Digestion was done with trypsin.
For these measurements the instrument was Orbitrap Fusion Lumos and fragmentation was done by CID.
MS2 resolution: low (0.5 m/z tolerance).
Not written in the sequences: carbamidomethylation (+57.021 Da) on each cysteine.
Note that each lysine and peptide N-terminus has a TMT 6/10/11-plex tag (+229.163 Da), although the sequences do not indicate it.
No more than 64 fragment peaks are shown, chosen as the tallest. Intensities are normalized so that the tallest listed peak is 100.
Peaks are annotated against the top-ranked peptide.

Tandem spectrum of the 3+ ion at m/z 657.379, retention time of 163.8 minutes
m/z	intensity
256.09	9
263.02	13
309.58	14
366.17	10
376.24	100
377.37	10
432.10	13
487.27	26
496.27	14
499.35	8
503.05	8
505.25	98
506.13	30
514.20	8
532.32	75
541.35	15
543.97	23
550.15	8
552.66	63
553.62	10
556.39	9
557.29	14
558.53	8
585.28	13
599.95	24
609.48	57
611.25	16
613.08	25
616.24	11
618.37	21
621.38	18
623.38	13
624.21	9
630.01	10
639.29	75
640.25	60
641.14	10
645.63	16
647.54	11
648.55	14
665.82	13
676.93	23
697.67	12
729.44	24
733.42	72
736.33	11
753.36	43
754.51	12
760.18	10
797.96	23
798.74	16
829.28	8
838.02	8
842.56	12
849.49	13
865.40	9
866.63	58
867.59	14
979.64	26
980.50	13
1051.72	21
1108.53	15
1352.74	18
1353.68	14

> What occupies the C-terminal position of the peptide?
The residue is lysine (K).

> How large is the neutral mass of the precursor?
From (m/z − 1.00728) × 3 we get 1969.115 Da.

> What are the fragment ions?
y1 +K (376.24), y3 +IE (618.37), y6 +MTE (979.64), y7 +E (1108.53), b5++ (496.27), b8 +MTE (1352.74), b8++ (676.93), b10++ +IE (797.96), y4-H2O (729.44), y2 or b3 (505.25), y8++ or b9++ (733.42), y1 isotope (377.37), y6 isotope (980.50), b8 isotope (1353.68)

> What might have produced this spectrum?
AFGKEMTEIEK
Conf.: confident, 98%

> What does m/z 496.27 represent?
Peak m/z 496.27 -> b5++: the first 5 residues (AFGKE), charge 2+.

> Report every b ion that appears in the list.
b5, b8 and b10.

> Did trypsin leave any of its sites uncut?
Count: 1. Location: after K4.